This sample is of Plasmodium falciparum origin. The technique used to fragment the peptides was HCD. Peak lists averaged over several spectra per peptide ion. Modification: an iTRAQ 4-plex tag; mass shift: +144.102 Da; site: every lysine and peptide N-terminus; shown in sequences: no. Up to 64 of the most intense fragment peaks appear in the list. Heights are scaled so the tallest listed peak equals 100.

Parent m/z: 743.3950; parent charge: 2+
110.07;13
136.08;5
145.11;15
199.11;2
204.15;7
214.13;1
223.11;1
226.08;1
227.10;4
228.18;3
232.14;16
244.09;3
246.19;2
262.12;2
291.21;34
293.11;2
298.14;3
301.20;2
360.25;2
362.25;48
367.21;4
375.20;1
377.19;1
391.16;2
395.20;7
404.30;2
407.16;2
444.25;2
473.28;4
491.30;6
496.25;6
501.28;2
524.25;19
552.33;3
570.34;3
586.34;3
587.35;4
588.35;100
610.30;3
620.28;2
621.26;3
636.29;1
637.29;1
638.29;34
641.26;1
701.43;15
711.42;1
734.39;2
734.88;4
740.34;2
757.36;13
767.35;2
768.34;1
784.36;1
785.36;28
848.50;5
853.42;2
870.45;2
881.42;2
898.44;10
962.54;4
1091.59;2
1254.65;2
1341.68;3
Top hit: SYENFLPEAK
Match probability: 99%
Modified residues: only the fixed ones
Theoretical neutral mass: 1484.7755 Da
Protein match: Merozoite surface protein 1 (MSP1, Q8I0U8)
Residues: 1234-1243
Taxon: Plasmodium falciparum
Stretches of unproven order: none
Fragment matches:
imm Y: 136.08
cleaved tag: 145.11
int. PE-CO: 199.11
a1: 204.15
int. EN-H2O: 226.08
int. PE: 227.10
b1: 232.14
int. EN: 244.09
int. NF: 262.12
y1: 291.21
int. YE: 293.11
int. PEA: 298.14
y2: 362.25
a2: 367.21
int. NFL: 375.20
b2-H2O: 377.19
int. ENF: 391.16
b2: 395.20
int. YEN: 407.16
y3-H2O: 473.28
y3: 491.30
a3: 496.25
b3: 524.25
y4-H2O: 570.34
y4: 588.35
a4: 610.30
b4-H2O: 620.28
b4-NH3: 621.26
b4: 638.29
y5: 701.43
p-H2O^2+: 734.39
p-NH3^2+: 734.88
a5: 757.36
b5-H2O: 767.35
b5-NH3: 768.34
b5: 785.36
y6: 848.50
a6: 870.45
b6-NH3: 881.42
b6: 898.44
y7: 962.54
y8: 1091.59
y9: 1254.65